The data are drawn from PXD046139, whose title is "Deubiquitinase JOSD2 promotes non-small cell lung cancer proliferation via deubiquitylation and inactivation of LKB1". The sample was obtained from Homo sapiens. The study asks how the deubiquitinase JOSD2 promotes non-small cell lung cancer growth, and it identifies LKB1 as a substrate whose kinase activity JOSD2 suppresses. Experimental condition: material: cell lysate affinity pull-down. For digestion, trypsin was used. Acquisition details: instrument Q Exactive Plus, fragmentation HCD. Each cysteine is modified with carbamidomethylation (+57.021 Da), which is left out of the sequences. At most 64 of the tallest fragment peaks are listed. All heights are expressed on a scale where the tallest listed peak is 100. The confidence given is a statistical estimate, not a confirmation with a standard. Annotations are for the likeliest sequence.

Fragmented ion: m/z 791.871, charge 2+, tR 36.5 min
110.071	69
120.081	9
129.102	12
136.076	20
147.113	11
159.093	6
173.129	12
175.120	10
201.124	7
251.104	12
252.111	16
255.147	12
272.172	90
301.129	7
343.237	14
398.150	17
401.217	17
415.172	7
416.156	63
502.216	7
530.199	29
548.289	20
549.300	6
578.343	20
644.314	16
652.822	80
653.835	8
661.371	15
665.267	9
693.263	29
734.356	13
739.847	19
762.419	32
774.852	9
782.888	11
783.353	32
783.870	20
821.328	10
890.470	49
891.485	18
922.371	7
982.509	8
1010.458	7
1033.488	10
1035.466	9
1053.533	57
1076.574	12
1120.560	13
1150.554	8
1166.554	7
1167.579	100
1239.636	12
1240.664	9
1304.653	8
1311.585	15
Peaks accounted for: 110.071 Imm-H, 120.081 Imm-F, 136.076 Imm-Y, 175.120 y1, 251.104 a2, 252.111 int. HN, 255.147 y2-NH3, 272.172 y2, 301.129 int. YH, 398.150 b3-H2O, 401.217 y3, 415.172 int. YHN, 416.156 b3, 530.199 b4, 548.289 y4, 644.314 y10-NH3²⁺, 652.822 y10²⁺, 661.371 y5, 665.267 a5, 693.263 b5, 734.356 y11²⁺, 762.419 y6, 783.353 precursor-NH3²⁺, 821.328 b6, 890.470 y7, 922.371 b7, 1035.466 b8, 1053.533 y8, 1150.554 y9-NH3, 1167.579 y9, 1304.653 y10, 1311.585 b10
ID: DYHNYQTLFEPR [99%]
Mods: none; Intensity explained: 78%; Bonds covered: 11 of 11; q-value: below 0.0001; Measured neutral mass: 1581.727 Da; Residues the ladder does not order: none